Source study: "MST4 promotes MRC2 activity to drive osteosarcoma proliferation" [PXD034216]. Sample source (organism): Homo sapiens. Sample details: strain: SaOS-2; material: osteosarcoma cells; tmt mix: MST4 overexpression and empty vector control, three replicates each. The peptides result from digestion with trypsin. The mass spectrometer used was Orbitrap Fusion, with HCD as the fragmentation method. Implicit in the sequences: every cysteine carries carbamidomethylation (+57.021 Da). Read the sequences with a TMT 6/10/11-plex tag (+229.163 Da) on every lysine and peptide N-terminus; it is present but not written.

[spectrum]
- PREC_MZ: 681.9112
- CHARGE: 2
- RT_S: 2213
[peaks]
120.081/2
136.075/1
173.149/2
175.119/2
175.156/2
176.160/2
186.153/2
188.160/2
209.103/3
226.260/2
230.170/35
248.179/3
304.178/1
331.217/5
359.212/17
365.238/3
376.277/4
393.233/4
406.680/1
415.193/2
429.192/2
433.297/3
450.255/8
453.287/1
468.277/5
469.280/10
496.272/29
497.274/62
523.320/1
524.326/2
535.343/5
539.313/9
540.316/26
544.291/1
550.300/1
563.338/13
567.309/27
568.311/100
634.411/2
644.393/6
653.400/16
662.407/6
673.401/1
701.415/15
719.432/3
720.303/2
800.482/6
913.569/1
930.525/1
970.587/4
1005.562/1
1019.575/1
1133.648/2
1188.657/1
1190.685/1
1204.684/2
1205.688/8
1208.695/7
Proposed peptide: YGLVGPNGK
How sure: 0.99
Monoisotopic mass: 1361.8073 Da
Explained intensity: 25%
Bonds covered: 7 of 8
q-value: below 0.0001
Species: Homo sapiens
Measured neutral mass: 1361.808 Da
Stretches of unproven order: P6-N7
Marked peaks: 136.075 [immonium Y], 230.170 [whole tag], 365.238 [a1], 376.277 [y1], 393.233 [b1], 433.297 [y2], 450.255 [b2], 535.343 [a3], 563.338 [b3], 634.411 [a4], 644.393 [y4], 662.407 [b4], 673.401 [prec-17(2+)], 701.415 [y5], 719.432 [b5], 800.482 [y6], 913.569 [y7], 930.525 [b7], 970.587 [y8]